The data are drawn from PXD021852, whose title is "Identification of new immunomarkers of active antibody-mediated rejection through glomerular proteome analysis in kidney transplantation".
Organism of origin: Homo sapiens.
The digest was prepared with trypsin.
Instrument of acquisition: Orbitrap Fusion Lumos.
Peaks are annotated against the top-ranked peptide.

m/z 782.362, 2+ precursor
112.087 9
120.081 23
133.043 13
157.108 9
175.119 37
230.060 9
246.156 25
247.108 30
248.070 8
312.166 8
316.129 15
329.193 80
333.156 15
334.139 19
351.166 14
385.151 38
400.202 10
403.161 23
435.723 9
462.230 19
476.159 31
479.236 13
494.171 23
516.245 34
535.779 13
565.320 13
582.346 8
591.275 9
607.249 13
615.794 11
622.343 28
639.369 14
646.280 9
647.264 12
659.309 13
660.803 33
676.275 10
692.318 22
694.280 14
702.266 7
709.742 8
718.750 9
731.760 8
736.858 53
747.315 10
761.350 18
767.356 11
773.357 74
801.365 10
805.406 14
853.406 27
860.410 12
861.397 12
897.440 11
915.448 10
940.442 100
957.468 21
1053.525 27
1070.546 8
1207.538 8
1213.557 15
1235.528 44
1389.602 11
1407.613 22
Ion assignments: 175.119 -> y1, 329.193 -> y3, 582.346 -> y5, 639.369 -> y6, 400.202 -> y7^2, 435.723 -> y8^2, 957.468 -> y9, 479.236 -> y9^2, 1070.546 -> y10, 535.779 -> y10^2, 615.794 -> y11^2, 659.309 -> y12^2, 247.108 -> b2, 334.139 -> b3, 494.171 -> b4, 607.249 -> b5, 694.280 -> b6, 1235.528 -> b11, 1389.602 -> b13, 157.108 -> y1-H2O, 312.166 -> y3-NH3, 565.320 -> y5-NH3, 622.343 -> y6-NH3, 853.406 -> y8-NH3, 940.442 -> y9-NH3, 1053.525 -> y10-NH3, 1213.557 -> y11-NH3, 316.129 -> b3-H2O, 476.159 -> b4-H2O, 676.275 -> b6-H2O, 747.315 -> b7-H2O, 1207.538 -> a11, 773.357 -> p-H2O^2, 230.060 -> internal SC[+57.0215]-H2O, 248.070 -> internal SC[+57.0215], 112.087 -> immonium R-NH3, 120.081 -> immonium F, 133.043 -> immonium C(cam)
Proposed peptide: [+27.9949]-AFSC[+57.0215]ISAC[+57.0215]GPRPGR - strong
Mods: formylation on the N-terminus, carbamidomethylation on C4 and carbamidomethylation on C8
Monoisotopic mass: 1562.7082 Da
Share of listed intensity explained: 64%
Bond coverage: 10 of 13
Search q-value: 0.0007
Neutral mass: 1562.709 Da